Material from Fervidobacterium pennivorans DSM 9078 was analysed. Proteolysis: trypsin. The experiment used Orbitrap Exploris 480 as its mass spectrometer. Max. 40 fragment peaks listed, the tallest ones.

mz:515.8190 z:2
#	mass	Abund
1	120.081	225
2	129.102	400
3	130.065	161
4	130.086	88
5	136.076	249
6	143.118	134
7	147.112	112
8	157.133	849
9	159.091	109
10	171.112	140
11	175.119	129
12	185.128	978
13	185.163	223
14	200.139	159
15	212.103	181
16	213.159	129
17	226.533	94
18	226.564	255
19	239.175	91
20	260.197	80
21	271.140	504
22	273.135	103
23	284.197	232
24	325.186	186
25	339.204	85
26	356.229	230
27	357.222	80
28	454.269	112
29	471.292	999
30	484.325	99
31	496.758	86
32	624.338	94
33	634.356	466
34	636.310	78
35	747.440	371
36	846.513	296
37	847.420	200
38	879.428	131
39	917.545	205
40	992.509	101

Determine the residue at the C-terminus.
K = lysine.

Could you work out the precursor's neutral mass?
Taking the proton mass 1.00728 off the m/z and then multiplying by 2 gives 1029.623 Da.

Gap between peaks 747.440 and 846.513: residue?
The gap is 99.073, which matches valine (V), residue mass 99.068.

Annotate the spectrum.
{"y1": 147.112, "y2": 260.197, "y4": 471.292, "y5": 634.356, "y6": 747.440, "y7": 846.513, "y8": 917.545, "b2": 185.128, "b3": 284.197, "y1-H2O": 129.102, "y1-NH3": 130.086, "y3-H2O": 356.229, "y4-NH3": 454.269, "a2": 157.133, "internal AV-CO": 143.118, "internal AV": 171.112, "internal VL-CO": 185.163, "internal PN": 212.103, "internal VL": 213.159, "internal PNL": 325.186, "immonium Y": 136.076}

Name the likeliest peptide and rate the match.
IAVLYPNLK
Estimated probability: 0.99

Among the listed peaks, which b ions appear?
b2 and b3.

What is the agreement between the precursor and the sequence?
theoretical_mz=515.8184; error=+1.1 ppm.

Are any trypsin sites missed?
No, none.